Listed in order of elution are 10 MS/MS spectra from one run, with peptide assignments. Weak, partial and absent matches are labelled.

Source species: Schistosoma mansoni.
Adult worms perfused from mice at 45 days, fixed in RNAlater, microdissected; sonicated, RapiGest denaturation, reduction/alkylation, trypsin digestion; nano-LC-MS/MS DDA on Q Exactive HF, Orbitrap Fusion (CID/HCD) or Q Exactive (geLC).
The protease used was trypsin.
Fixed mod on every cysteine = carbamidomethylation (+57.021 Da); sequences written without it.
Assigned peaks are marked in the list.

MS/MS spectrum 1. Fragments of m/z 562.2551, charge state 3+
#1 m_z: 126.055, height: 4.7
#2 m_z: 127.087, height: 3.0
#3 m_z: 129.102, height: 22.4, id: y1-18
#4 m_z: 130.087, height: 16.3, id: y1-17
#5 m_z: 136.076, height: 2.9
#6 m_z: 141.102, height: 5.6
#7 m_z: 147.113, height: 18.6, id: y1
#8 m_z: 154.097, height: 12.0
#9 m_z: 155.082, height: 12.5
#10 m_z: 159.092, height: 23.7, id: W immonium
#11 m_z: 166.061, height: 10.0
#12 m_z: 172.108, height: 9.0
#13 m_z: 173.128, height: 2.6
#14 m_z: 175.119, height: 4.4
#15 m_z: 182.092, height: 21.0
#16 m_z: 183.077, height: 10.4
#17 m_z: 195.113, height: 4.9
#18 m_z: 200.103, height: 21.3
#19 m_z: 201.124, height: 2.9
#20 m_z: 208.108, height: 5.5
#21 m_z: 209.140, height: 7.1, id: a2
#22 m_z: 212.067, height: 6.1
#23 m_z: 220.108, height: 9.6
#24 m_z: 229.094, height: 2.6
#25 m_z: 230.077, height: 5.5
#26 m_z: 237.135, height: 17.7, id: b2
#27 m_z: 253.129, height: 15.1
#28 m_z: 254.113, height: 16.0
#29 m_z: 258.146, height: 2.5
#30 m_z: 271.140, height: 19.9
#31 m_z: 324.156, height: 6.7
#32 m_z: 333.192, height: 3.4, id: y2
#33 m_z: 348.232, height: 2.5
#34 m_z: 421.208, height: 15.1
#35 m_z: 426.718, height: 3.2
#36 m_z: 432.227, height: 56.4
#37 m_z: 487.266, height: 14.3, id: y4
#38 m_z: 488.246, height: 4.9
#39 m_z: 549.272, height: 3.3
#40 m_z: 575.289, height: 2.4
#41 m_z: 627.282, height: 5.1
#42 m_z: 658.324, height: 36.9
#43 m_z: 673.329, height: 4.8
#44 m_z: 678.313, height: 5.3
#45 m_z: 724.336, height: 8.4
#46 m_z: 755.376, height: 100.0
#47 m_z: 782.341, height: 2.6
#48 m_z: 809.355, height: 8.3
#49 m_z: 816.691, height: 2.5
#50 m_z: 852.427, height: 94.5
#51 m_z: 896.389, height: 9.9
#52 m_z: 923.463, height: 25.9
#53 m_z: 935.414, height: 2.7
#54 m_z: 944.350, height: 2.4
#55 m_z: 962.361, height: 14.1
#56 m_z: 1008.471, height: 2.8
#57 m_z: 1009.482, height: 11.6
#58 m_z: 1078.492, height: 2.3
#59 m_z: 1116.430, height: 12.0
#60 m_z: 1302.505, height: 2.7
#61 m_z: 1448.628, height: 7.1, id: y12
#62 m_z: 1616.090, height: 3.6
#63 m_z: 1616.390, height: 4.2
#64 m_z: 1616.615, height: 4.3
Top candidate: VHCDDRDNVSPGWK
Probability: 90%
Alternatives: none
Probably mixed in: QAAPPPEPGMK (2+, m/z 561.78): 200.10 (b2); 271.14 (b3); 432.23 (y4); 658.32 (y6); 755.38 (y7); 852.43 (y8); 923.46 (y9)

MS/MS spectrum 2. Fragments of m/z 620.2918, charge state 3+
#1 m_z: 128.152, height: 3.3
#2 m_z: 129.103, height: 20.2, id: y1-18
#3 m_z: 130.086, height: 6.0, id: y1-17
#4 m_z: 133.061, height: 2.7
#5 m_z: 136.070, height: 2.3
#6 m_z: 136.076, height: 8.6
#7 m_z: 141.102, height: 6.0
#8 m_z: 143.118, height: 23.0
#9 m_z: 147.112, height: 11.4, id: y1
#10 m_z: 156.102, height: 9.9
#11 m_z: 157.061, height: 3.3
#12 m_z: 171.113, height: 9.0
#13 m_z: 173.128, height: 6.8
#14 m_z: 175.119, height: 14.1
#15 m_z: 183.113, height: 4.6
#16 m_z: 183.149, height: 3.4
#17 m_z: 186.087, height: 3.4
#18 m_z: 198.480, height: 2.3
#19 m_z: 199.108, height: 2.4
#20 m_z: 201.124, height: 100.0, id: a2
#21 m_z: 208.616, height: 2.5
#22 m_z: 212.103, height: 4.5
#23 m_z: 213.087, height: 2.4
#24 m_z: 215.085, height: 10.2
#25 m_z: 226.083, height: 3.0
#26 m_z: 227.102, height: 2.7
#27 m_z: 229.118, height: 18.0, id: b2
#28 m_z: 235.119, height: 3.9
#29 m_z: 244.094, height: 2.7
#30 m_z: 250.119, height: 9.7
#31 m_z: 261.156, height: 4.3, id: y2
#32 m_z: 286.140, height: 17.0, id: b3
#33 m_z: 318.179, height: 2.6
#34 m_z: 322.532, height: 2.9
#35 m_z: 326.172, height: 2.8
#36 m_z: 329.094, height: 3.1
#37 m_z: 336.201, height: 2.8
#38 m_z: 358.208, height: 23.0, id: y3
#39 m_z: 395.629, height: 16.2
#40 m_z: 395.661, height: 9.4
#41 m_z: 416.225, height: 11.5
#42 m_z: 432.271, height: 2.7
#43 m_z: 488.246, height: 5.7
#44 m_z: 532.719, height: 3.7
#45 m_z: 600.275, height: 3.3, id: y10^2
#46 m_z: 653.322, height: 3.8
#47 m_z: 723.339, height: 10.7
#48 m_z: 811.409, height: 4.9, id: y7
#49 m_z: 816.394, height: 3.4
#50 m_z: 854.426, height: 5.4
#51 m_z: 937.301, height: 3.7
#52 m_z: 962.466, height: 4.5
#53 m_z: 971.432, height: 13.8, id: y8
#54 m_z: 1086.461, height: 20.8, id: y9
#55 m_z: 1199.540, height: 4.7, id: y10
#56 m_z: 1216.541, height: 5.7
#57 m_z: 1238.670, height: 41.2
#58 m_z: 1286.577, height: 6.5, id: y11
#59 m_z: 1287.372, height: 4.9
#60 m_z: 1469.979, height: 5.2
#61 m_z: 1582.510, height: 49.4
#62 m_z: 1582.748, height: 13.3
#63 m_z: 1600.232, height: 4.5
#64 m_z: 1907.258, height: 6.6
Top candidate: DIGISSSLDCQSTHPNK
Probability: 99%
Alternatives: none

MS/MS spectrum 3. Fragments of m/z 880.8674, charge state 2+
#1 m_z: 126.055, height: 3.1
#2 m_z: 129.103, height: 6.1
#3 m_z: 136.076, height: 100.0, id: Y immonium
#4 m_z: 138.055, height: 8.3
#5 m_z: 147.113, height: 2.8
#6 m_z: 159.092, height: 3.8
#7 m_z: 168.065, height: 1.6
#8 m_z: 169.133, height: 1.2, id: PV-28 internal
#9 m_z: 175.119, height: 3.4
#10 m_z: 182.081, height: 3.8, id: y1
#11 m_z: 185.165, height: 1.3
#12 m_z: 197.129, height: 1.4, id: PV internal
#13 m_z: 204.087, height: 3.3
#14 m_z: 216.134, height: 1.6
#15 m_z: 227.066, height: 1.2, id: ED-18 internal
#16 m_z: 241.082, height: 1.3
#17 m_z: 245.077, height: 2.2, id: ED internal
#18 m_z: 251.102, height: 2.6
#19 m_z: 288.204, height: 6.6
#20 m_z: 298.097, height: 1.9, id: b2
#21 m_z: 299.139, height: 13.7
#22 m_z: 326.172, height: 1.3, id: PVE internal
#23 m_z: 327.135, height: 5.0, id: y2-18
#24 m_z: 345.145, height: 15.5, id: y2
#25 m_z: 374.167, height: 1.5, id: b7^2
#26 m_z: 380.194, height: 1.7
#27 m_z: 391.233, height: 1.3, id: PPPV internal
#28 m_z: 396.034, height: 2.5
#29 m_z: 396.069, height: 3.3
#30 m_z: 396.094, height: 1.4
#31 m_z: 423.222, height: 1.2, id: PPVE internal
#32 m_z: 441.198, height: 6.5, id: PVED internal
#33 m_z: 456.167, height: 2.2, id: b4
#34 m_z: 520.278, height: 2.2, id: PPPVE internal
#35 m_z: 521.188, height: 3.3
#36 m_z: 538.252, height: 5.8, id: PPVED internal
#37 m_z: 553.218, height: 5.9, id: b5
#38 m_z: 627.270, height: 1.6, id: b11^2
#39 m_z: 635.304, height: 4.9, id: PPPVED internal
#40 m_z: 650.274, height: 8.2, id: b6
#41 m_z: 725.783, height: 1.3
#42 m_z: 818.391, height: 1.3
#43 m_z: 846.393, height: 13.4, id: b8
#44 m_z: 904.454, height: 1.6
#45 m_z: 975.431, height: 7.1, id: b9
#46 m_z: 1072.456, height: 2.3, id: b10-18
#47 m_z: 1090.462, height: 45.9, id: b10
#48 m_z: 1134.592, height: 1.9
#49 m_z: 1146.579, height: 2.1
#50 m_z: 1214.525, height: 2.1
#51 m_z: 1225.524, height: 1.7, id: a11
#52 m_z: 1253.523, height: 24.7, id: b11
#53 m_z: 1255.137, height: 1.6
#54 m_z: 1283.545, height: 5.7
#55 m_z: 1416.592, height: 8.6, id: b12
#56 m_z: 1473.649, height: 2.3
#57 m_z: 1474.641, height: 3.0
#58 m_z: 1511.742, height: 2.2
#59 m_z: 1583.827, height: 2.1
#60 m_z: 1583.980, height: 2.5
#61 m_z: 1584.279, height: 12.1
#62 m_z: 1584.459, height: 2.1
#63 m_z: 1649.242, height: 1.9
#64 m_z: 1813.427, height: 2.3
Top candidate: HCTGPPPVEDYYYY
Probability: 99%
Alternatives: none

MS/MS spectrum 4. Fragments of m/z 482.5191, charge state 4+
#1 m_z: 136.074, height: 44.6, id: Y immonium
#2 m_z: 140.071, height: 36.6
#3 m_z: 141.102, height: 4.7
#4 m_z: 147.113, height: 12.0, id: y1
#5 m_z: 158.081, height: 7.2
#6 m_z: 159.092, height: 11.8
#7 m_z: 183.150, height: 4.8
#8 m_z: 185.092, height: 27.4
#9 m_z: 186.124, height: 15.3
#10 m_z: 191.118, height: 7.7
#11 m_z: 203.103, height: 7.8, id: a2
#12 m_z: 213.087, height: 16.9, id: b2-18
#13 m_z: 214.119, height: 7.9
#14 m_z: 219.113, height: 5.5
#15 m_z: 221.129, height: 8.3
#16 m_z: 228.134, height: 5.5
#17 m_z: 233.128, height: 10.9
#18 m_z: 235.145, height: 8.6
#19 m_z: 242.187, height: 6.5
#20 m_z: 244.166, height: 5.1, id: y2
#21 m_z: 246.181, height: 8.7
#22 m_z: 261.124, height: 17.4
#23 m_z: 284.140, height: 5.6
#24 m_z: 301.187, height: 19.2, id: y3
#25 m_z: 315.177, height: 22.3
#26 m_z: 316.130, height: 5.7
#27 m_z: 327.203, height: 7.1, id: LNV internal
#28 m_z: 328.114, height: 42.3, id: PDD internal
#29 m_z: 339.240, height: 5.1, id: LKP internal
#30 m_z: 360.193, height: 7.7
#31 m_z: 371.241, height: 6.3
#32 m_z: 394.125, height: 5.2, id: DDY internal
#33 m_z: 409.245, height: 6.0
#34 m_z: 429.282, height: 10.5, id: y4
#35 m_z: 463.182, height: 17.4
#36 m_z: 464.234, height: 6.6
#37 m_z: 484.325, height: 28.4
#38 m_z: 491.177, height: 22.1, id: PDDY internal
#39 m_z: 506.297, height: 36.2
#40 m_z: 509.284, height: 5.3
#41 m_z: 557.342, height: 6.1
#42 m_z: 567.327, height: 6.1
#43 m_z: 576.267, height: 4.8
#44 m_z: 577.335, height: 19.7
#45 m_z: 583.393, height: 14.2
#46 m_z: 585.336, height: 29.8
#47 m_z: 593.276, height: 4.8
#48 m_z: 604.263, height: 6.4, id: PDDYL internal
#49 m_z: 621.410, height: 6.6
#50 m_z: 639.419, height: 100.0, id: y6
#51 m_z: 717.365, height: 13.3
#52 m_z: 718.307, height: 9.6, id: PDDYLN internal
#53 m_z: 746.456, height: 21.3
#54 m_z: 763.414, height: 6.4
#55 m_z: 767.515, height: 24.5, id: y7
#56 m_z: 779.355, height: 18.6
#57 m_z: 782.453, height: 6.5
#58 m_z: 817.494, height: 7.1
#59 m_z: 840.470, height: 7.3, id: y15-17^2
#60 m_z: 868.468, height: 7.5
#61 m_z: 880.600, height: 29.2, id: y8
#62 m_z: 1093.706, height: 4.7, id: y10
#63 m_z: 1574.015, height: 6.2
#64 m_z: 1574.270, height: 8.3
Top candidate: ETPDDYLNVLKPIKGPK
Probability: 99%
Alternatives: none

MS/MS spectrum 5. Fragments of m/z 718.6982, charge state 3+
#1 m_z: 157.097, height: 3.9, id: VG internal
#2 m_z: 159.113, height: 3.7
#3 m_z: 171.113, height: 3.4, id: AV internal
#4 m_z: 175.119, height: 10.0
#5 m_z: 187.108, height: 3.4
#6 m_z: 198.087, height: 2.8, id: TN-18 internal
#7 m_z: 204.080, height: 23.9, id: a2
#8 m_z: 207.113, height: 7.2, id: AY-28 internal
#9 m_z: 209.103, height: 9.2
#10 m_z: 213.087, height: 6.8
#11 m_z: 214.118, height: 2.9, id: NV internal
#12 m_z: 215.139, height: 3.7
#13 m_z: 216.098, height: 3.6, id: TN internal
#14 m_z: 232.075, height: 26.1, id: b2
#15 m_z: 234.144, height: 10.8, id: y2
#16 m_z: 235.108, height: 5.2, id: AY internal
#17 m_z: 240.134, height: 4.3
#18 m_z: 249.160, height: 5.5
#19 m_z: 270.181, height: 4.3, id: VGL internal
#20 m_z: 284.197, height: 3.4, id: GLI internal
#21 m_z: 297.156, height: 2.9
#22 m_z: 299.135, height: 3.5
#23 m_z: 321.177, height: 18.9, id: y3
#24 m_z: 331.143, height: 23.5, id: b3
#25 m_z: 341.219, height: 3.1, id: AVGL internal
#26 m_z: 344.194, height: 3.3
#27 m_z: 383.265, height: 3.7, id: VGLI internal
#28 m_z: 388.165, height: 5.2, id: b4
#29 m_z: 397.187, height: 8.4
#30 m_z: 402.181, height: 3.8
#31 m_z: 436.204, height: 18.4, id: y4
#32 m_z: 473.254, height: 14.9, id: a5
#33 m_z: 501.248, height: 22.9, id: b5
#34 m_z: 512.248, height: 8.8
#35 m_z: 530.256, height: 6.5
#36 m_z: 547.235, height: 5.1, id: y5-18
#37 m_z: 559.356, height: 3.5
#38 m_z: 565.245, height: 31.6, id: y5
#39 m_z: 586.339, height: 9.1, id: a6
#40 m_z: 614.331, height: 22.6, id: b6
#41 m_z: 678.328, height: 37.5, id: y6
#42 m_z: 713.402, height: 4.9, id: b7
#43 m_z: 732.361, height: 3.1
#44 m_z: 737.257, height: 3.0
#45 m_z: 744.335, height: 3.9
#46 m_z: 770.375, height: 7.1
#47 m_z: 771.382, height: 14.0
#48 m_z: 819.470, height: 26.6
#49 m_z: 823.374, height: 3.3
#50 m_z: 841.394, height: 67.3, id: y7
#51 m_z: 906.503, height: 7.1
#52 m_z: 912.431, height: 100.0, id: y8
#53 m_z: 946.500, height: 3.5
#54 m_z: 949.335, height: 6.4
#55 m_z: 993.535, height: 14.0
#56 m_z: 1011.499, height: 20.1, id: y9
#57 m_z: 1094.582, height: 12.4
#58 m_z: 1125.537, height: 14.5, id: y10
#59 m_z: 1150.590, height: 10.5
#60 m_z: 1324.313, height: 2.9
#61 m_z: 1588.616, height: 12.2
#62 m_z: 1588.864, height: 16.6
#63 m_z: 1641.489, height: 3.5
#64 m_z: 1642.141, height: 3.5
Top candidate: CAVGLIVGTGTNVAYIEDSSK
Probability: 99%
Alternatives: none

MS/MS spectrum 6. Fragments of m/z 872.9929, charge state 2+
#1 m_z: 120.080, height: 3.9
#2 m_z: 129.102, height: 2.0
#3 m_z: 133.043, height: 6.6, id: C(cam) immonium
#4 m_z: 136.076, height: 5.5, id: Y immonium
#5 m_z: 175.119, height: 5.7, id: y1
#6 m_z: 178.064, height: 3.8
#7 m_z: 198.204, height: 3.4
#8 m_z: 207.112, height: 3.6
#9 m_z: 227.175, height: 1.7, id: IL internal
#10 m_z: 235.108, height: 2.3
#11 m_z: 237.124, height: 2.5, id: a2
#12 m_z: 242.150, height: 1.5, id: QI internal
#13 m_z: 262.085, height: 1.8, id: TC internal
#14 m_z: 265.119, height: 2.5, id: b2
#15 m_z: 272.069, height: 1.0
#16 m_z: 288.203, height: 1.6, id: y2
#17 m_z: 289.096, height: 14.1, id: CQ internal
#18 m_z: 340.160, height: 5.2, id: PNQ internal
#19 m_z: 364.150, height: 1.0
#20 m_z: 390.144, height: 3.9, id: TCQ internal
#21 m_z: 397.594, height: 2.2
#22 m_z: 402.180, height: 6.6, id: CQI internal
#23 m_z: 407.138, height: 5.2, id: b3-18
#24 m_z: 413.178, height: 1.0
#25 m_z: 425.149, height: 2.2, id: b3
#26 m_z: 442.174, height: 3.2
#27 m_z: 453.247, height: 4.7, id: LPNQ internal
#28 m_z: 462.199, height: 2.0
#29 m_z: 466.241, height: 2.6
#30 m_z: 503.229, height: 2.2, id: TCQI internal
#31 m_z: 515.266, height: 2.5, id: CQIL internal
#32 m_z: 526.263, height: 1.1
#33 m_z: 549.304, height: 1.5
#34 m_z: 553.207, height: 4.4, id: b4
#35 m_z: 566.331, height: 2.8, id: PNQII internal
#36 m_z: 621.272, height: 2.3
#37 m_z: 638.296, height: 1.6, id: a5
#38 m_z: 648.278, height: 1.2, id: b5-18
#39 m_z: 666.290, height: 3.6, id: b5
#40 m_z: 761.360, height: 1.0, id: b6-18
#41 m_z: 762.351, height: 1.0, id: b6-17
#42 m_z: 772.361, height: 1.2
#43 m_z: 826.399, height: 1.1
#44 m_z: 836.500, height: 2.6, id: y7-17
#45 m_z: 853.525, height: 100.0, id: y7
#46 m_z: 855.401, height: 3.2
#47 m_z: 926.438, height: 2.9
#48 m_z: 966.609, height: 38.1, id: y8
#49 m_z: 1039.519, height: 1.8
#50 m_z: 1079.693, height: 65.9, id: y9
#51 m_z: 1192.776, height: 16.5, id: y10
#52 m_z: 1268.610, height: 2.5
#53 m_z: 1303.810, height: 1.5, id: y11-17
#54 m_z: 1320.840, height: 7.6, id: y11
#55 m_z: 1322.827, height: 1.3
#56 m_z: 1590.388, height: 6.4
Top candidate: YTCQILLPNQIILR
Probability: 99%
Alternatives: none

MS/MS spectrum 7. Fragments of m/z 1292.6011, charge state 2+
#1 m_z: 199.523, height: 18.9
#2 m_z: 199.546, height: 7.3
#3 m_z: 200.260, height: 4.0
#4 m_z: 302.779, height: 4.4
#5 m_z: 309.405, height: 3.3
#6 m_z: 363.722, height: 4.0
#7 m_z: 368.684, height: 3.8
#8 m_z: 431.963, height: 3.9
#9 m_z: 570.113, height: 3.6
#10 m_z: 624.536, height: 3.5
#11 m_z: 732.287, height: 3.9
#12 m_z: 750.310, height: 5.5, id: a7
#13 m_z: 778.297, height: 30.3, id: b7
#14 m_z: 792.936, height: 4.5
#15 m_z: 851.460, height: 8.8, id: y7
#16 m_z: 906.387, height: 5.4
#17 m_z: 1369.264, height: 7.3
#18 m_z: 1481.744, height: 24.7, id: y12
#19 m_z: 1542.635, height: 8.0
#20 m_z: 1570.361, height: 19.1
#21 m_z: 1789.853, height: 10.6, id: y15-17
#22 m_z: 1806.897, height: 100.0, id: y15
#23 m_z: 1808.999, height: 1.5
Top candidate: [-17.0265]-QLDEDGHPNNPQLYEFLESSLR
Probability: 60%
Alternatives: none

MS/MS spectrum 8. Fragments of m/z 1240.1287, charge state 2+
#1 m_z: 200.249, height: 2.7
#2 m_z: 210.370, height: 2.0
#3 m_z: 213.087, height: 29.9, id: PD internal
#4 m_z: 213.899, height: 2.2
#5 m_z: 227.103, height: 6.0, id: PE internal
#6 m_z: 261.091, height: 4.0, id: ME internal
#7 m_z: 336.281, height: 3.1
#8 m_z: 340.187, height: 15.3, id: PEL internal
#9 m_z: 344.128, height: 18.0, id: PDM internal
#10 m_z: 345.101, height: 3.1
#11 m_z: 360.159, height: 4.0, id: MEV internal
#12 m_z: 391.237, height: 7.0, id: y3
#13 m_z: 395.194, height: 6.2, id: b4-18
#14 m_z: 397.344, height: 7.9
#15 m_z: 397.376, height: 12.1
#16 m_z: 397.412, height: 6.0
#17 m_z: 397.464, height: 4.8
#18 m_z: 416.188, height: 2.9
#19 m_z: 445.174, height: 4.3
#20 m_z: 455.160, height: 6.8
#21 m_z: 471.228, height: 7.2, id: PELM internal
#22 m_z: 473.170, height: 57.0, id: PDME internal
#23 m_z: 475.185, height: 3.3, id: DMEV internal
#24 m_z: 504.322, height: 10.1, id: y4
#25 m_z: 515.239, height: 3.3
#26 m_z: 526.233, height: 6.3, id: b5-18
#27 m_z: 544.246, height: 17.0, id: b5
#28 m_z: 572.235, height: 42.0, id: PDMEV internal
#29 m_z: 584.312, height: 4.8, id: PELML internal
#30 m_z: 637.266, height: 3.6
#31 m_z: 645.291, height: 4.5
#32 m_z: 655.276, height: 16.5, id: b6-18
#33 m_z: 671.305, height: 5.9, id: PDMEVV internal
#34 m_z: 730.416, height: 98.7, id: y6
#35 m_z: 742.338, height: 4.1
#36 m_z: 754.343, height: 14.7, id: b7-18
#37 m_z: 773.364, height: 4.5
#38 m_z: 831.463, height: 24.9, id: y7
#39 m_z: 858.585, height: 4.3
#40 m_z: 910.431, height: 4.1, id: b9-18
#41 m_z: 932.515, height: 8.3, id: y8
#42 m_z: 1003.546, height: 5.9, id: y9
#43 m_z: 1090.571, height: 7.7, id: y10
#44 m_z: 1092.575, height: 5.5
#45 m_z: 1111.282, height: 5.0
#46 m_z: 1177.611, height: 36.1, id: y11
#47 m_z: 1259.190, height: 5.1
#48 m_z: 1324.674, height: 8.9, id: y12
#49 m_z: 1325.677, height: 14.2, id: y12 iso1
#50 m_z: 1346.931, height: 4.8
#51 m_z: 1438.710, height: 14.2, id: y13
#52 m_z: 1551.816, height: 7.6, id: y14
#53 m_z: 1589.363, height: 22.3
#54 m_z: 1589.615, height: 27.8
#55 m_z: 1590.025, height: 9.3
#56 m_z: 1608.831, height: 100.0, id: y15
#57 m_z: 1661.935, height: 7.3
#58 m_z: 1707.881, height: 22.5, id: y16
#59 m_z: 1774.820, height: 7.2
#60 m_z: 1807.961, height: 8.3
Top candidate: SLPDMEVVGLNFSSATTPELMLK
Probability: 99%
Alternatives: none

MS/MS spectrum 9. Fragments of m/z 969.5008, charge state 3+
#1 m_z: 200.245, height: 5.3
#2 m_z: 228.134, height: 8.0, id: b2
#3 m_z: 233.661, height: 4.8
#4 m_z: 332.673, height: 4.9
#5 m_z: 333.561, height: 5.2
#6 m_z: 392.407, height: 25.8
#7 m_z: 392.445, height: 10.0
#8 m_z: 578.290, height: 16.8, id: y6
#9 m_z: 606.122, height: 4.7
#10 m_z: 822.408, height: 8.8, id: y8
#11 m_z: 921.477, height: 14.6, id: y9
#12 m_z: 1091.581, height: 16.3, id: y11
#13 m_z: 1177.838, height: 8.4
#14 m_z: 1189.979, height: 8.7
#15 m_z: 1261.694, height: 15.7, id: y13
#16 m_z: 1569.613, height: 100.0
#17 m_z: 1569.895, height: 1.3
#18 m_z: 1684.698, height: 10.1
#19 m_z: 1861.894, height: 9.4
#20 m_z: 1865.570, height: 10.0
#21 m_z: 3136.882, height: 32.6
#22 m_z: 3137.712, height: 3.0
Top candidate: LNLYQDDAITGEAAGIGIGLVMLGTGSTR
Probability: 60%
Alternatives: none

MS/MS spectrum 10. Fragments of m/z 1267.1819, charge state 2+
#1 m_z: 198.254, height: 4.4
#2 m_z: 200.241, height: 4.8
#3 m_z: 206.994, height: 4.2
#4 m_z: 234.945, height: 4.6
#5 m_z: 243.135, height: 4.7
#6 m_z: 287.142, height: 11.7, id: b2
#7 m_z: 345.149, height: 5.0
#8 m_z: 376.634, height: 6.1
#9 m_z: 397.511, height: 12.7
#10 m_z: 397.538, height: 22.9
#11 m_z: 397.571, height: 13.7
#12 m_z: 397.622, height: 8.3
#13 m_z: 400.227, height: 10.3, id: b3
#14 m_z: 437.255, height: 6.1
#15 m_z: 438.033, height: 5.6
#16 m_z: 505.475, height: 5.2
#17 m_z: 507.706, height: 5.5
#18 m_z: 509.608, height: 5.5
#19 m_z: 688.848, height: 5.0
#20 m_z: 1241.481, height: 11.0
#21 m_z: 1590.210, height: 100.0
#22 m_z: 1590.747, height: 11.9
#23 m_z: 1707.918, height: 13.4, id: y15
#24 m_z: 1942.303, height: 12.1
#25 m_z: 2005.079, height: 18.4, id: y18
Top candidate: [+42.0106]-MLLEPSLYSINSILILDSEGKR
Probability: 60%
Alternatives: none